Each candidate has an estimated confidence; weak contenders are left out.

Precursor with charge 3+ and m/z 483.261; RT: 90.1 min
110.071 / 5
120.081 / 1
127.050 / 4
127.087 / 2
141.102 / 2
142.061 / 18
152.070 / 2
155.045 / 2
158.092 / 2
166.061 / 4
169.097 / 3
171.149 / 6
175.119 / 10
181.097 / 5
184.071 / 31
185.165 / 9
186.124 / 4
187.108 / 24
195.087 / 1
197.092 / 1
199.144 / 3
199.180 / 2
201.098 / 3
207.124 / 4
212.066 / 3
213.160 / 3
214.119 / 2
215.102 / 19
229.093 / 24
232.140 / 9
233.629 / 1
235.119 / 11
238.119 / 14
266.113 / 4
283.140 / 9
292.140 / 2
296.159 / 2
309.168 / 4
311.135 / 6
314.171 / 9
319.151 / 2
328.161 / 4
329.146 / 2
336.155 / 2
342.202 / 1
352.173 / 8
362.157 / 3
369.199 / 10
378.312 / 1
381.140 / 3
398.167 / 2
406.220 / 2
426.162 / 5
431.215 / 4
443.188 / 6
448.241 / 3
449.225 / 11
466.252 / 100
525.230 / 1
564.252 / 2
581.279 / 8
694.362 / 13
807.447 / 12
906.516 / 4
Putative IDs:
#1 [+57.0215]-GNVDVVILDPHGR, probability 65%
Observed mass: 1446.761 Da
Labelled peaks:
466.252 → y_4
187.108 → internal VD-CO
229.093 → b_2
215.102 → internal VD
694.362 → y_6
807.447 → y_7
235.119 → internal PH
449.225 → y_4-NH3
369.199 → y_3
175.119 → y_1
314.171 → internal VDV
232.140 → y_2
185.165 → internal VI-CO
581.279 → y_5
352.173 → y_3-NH3
171.149 → internal VV-CO
311.135 → b_3-NH3
443.188 → b_4
426.162 → b_4-NH3
110.071 → immonium H
207.124 → internal PH-CO
186.124 → internal NV-CO
328.161 → b_3
906.516 → y_8
213.160 → internal VI
448.241 → y_4-H2O
199.144 → internal VV
201.098 → a_2
212.066 → b_2-NH3
329.146 → internal NVD
292.140 → internal PHG
214.119 → internal NV
564.252 → y_5-NH3
158.092 → y_1-NH3
525.230 → b_5-NH3
195.087 → internal HG
342.202 → internal ILD
233.629 → y_4^2

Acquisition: The sample was taken from Mytilus galloprovincialis. Experimental condition: run type: fraction series; material: hemocytes; tmt mix: 5 control and 5 Vibrio splendidus infected pools; fraction: high pH fraction 1. Proteins were subjected to digestion with trypsin. These spectra were measured on LTQ Orbitrap Elite.